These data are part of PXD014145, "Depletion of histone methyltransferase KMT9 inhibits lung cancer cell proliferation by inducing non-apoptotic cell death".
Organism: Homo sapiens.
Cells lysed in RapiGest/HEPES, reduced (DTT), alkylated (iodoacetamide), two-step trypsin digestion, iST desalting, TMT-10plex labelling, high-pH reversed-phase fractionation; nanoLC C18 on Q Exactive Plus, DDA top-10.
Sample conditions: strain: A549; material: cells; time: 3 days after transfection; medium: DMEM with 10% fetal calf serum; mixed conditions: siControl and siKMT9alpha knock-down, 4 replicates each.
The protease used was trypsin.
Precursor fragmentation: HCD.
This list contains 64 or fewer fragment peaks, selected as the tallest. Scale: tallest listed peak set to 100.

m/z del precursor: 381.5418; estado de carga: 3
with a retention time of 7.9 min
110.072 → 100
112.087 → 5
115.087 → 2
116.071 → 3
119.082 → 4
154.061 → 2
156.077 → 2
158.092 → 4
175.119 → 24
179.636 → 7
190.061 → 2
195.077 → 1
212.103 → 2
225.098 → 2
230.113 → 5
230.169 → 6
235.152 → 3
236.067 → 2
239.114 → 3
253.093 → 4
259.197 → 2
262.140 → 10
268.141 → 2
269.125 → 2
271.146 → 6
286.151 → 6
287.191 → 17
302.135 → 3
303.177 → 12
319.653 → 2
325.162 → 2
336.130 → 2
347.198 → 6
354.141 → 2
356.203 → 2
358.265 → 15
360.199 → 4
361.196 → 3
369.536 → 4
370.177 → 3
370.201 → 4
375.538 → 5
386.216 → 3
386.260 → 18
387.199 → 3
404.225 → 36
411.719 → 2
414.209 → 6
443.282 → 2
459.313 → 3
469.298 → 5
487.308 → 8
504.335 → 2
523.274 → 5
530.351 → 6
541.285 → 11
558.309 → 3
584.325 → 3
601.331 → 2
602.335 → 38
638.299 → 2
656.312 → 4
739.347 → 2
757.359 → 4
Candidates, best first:
1. [TMT6plex]-GVTDHTQR 0.99
Formula: C44[13C]4H80N15[15N]O16 | Theoretical neutral mass: 1141.6043 Da | Precursor error: -0.6 ppm | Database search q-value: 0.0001 | Protein: Cytoplasmic dynein 1 heavy chain 1 (DYNC1H1, Q14204) | Measured neutral mass: 1141.604 Da
Assignments: 110.07 imm H; 112.09 imm R-NH3; 158.09 y1-NH3; 175.12 y1; 212.10 int(TQ-H2O); 225.10 int(DH-CO); 230.11 int(TQ); 230.17 tag ion; 239.11 int(HT); 253.09 int(DH); 259.20 a1; 262.14 y4-H2O^2; 271.15 y4^2; 286.15 y2-NH3; 287.19 b1; 303.18 y2; 319.65 y5-H2O^2; 336.13 int(TDH-H2O); 354.14 int(TDH); 358.27 a2; 361.20 b5-H2O^2; 370.18 y6-H2O^2; 370.20 b5^2; 375.54 p-H2O^3; 386.22 y3-H2O; 386.26 b2; 387.20 y3-NH3; 404.23 y3; 411.72 b6-H2O^2; 459.31 a3; 469.30 b3-H2O; 487.31 b3; 523.27 y4-H2O; 541.29 y4; 584.33 b4-H2O; 602.34 b4; 638.30 y5-H2O; 656.31 y5; 739.35 y6-H2O; 757.36 y6